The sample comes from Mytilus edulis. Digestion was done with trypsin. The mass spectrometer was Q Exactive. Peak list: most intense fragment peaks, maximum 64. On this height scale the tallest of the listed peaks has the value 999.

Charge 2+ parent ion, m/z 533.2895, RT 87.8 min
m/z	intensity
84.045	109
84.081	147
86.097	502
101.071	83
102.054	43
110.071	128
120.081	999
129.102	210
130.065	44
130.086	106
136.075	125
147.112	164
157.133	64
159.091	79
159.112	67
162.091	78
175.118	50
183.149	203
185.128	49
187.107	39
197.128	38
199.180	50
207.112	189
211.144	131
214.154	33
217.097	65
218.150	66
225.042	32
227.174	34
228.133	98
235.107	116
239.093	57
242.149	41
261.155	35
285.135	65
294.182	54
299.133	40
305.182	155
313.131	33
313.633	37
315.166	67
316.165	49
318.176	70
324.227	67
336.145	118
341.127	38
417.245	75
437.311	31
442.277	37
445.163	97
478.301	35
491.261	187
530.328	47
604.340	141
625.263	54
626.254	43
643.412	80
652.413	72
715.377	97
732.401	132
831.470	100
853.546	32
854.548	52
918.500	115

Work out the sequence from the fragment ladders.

The uncharged mass of the precursor at m/z 533.2895 (2+) is 1064.564 Da.

y series (read from the C-terminus; start 19.018, water plus a proton):
y1 147.112: +128.094 = K
y2 218.150: +71.038 = A
y3 305.182: +87.032 = S
y4 491.261: +186.079 = W
y5 604.340: +113.079 = L/I
y6 732.401: +128.061 = Q
y7 831.470: +99.069 = V
y8 918.500: +87.030 = S
Delta mass, final y ion to intact peptide (MH+): 147.07 = F

FSVQIWSAK, calculated mass 1064.565 Da, is the peptide that was matched. Telling L from I takes more than these masses.

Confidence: 99%
Assignments: 120.081: imm F; 86.097: imm L/I; 129.102: y1-H2O; 207.112: a2; 491.261: y4; 147.112: y1; 305.182: y3; 84.081: imm K-NH3; 604.340: y5; 732.401: y6; 235.107: b2; 918.500: y8; 84.045: imm Q-NH3; 130.086: y1-NH3; 831.470: y7; 228.133: VQ internal; 715.377: y6-NH3; 101.071: imm Q; 159.091: imm W; 315.166: SVQ internal; 159.112: SV-CO internal; 218.150: y2; 217.097: b2-H2O; 316.165: b3-H2O; 242.149: QI internal; 187.107: SV internal; 214.154: QI-CO internal